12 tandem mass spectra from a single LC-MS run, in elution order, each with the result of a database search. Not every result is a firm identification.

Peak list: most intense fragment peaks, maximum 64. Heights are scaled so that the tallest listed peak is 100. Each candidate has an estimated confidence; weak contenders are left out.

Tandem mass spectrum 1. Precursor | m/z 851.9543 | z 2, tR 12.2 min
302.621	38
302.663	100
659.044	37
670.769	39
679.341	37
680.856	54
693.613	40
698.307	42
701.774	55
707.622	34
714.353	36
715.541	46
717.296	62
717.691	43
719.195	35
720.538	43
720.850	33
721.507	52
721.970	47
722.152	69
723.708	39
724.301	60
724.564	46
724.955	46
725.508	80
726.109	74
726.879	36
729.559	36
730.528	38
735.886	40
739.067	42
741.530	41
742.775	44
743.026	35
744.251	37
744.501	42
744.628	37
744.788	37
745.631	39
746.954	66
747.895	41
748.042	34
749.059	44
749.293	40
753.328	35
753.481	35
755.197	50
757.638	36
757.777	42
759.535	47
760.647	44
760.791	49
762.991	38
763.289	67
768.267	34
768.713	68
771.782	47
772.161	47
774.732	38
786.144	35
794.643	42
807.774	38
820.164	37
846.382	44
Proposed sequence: DATVVIDAPTDAFVLR 40%
Peak annotations:
ion	m/z
b7	714.353

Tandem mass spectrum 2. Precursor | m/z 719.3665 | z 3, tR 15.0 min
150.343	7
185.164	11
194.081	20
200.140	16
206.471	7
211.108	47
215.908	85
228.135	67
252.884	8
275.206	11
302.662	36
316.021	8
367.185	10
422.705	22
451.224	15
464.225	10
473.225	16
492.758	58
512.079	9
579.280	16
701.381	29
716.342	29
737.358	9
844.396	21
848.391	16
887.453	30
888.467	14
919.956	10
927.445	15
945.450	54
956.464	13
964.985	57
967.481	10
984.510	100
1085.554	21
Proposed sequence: VQPPQQQHQTPPASQQQTK 60%
Peak annotations:
ion	m/z
a2	200.140
b2-NH3	211.108
b2	228.135
internal-HQTP	464.225
y9 2+	492.758
internal-PPQQQH	716.342
y8	887.453
y17-NH3 2+	956.464
y17 2+	964.985
y9-NH3	967.481
y9	984.510
y10	1085.554

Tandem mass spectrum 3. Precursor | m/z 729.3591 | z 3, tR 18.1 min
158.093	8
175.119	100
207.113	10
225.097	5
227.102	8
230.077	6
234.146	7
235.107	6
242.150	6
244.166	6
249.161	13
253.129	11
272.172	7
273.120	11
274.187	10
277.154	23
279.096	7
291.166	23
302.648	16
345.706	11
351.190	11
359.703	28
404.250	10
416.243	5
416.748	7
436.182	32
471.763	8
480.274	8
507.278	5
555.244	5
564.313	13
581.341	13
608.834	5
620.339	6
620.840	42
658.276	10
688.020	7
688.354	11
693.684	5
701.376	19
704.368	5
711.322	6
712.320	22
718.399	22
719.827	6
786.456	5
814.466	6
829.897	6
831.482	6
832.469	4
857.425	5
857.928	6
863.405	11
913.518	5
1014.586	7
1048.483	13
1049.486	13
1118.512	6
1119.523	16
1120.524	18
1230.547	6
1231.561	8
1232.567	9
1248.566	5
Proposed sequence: not identified

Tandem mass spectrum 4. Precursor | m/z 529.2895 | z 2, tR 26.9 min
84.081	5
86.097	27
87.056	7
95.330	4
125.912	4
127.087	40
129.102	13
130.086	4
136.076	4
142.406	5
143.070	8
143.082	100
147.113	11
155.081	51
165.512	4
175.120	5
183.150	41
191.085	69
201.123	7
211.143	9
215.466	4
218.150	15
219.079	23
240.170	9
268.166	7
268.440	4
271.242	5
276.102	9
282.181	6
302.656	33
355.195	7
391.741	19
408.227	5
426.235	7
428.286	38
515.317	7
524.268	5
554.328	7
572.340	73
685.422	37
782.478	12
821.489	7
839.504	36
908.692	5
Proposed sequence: no peptide assigned

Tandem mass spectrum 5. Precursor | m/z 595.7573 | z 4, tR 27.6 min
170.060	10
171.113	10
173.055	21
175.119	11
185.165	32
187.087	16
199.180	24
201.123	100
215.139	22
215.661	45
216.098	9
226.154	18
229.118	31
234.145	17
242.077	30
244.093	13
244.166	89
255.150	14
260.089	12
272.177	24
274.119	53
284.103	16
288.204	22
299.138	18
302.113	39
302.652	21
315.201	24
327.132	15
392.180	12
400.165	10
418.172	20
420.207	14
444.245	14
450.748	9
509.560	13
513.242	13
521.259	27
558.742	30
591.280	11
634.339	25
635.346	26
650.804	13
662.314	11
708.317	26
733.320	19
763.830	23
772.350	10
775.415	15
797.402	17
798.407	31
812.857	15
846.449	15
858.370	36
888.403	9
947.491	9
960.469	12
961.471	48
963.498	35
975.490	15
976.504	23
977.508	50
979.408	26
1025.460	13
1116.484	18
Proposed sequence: unknown

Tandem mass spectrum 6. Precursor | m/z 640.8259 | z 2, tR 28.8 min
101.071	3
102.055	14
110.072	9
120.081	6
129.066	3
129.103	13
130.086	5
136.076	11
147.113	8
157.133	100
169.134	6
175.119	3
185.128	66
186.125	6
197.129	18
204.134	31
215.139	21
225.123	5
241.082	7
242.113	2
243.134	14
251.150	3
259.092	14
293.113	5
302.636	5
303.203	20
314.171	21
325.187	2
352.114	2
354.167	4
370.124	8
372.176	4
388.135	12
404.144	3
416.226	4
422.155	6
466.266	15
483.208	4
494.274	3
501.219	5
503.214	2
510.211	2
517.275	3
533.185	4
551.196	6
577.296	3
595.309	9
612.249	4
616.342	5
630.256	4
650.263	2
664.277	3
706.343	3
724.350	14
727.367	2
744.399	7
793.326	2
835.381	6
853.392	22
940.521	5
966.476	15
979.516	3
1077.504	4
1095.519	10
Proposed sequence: ALEIEEEYVGK picked at isotope +1 90%
Modified residues: none
Order not fixed by the main ion series: A1-L2
Peak annotations:
ion	m/z
imm. E	102.055
y1-H2O	129.103
y1-NH3	130.086
imm. Y	136.076
y1	147.113
a2	157.133
b2	185.128
y2-H2O	186.125
y2	204.134
internal-LE-CO	215.139
internal-LE-H2O	225.123
internal-EE-H2O	241.082
internal-LE	243.134
internal-EE	259.092
internal-EY	293.113
y3	303.203
b3	314.171
y6-NH3 2+	354.167
internal-EEE-H2O	370.124
internal-EIE	372.176
internal-EEE	388.135
internal-EEY-H2O	404.144
internal-EEY	422.155
y4	466.266
internal-EIEE	501.219
internal-EEEY	551.196
y5-H2O	577.296
y5	595.309
y6-H2O	706.343
y6	724.350
y7-H2O	835.381
y7	853.392
y8	966.476
y9-H2O	1077.504
y9	1095.519

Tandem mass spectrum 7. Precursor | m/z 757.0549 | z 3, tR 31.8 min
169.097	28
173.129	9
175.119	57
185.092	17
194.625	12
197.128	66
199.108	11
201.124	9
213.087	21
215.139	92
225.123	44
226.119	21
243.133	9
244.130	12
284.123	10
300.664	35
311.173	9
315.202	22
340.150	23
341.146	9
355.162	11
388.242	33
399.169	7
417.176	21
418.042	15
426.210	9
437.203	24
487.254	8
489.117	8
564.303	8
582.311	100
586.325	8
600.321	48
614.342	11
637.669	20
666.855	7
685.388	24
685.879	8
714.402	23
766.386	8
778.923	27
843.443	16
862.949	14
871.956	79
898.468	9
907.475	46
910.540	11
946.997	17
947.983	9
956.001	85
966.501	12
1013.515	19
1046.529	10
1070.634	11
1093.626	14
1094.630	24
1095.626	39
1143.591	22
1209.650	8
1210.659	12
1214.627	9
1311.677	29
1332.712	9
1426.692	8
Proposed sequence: none found

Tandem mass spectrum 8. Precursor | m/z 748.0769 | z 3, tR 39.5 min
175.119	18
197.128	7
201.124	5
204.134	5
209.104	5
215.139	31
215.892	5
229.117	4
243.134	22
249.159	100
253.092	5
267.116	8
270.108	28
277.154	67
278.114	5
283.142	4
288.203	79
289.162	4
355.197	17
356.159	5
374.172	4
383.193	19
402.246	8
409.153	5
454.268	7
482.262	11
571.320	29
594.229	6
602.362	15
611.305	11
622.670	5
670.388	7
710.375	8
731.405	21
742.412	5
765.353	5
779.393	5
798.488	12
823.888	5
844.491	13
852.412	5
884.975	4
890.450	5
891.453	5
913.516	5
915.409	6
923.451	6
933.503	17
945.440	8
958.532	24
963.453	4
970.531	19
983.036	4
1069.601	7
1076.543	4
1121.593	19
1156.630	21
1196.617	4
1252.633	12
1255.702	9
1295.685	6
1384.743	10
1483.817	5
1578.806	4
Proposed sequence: YIVPGDIVEVSVGDKVPADIR picked at isotope +1 90%
Modified residues: none
Order not fixed by the main ion series: Y1-I2, G5-I7, P17-D19
Peak annotations:
ion	m/z
y1	175.119
internal-VP	197.128
internal-DI-CO	201.124
internal-DI	229.117
a2	249.159
internal-PGD	270.108
b2	277.154
y2	288.203
internal-PGDI	383.193
internal-PGDIV	482.262
y5	571.320
internal-PGDIVE	611.305
y18 3+	622.670
y6	670.388
y14 2+	742.412
y7	798.488
y17 2+	884.975
y8	913.516
y18 2+	933.503
y9	970.531
y19 2+	983.036
y10	1069.601
y11	1156.630
y12	1255.702
y13	1384.743
y14	1483.817

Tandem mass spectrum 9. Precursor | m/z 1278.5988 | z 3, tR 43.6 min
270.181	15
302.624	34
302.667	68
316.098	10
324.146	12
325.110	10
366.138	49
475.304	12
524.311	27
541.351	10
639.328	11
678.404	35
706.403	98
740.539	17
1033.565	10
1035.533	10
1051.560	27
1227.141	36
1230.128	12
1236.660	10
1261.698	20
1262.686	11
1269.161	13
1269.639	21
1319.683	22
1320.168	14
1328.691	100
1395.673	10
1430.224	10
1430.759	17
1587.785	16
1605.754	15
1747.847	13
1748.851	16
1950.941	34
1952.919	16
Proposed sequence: no peptide assigned

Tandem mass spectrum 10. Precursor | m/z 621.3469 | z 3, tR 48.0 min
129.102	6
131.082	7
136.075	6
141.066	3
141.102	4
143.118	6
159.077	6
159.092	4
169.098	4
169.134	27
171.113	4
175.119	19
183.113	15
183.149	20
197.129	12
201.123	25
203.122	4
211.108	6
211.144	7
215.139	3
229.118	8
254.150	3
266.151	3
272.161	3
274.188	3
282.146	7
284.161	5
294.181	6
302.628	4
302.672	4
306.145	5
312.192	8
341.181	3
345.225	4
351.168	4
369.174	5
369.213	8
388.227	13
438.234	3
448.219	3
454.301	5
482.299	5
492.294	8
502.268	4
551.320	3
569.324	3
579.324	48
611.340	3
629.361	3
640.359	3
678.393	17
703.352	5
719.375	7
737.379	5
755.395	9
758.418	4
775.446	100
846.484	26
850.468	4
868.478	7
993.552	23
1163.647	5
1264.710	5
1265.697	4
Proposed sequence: unidentified

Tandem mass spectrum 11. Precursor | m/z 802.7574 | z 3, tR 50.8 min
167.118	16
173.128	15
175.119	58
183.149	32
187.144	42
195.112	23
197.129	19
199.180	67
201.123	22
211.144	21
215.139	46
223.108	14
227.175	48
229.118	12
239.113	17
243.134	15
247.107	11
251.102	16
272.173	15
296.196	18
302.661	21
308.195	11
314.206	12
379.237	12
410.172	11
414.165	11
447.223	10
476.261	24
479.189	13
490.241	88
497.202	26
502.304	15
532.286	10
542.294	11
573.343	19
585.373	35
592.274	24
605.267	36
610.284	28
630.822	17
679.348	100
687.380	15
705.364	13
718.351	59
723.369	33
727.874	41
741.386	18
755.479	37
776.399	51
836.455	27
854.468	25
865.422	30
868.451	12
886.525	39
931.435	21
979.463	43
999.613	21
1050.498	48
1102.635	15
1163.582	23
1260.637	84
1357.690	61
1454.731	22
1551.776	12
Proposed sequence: no confident match

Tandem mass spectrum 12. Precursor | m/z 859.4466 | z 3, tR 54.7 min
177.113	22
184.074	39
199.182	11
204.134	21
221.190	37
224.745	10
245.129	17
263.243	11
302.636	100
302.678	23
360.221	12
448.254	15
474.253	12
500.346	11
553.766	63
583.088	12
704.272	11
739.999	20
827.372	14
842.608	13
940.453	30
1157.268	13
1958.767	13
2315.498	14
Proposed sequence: no confident match

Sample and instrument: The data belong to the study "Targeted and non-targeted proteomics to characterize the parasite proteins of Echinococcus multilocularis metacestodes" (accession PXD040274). Sample: Echinococcus multilocularis. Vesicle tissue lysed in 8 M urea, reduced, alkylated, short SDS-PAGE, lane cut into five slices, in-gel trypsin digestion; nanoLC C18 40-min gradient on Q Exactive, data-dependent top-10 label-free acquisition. The sample: material: metacestode vesicle tissue; method: nanoLC C18, Q Exactive, data-dependent label-free. The digest was prepared with trypsin. The method of fragmentation was HCD.